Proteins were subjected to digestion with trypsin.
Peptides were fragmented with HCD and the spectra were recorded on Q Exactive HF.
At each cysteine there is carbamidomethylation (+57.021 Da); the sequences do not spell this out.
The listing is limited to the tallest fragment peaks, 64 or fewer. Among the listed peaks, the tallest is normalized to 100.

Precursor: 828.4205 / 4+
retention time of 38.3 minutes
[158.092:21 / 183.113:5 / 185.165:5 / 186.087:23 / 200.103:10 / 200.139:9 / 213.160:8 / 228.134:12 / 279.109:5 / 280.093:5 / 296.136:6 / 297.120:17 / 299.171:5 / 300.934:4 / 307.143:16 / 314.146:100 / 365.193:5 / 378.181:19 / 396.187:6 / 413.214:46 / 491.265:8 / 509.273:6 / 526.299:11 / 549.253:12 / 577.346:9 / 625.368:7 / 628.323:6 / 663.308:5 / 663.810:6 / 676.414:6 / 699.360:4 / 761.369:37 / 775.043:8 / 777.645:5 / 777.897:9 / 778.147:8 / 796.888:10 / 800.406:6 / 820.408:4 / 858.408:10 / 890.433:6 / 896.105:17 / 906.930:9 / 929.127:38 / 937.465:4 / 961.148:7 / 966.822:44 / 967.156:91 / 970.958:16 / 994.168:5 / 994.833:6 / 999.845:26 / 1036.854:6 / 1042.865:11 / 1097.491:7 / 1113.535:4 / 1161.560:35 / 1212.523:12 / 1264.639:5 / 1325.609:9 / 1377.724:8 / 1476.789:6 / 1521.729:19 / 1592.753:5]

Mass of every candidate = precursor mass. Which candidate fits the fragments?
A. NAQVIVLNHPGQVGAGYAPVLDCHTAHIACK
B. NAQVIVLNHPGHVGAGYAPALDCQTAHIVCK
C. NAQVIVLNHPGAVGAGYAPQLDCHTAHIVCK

A; NAQVIVLNHPGQVGAGYAPVLDCHTAHIACK.

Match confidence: secure
Labelled peaks: b3 = 314.15, y27+++ isotope = 967.16, b4 = 413.21, y27+++ = 966.82, y26+++ = 929.13, y13++ = 761.37, y22++ = 1161.56, y28+++ = 999.85, b2 = 186.09, a2 = 158.09, y3 = 378.18, y13 = 1521.73, y25+++ = 896.11, b3-NH3 = 297.12, y18++ = 970.96, y2 = 307.14, y9++ = 549.25, QV internal = 228.13, y10 = 1212.52, b5 = 526.30, y14++ = 796.89, AQ internal = 200.10, y24+++ = 858.41, y16++ = 906.93, y11 = 1325.61, QV-CO internal = 200.14, y4 = 491.27, VI internal = 213.16, y9 = 1097.49, b6 = 625.37, y7 = 800.41, b5-NH3 = 509.27, b3-H2O = 296.14, y5 = 628.32, b4-NH3 = 396.19, y11++ isotope = 663.81, y11++ = 663.31, AQV internal = 299.17, VI-CO internal = 185.17, LNH internal = 365.19, y14 = 1592.75, y8 = 937.47, y6 = 699.36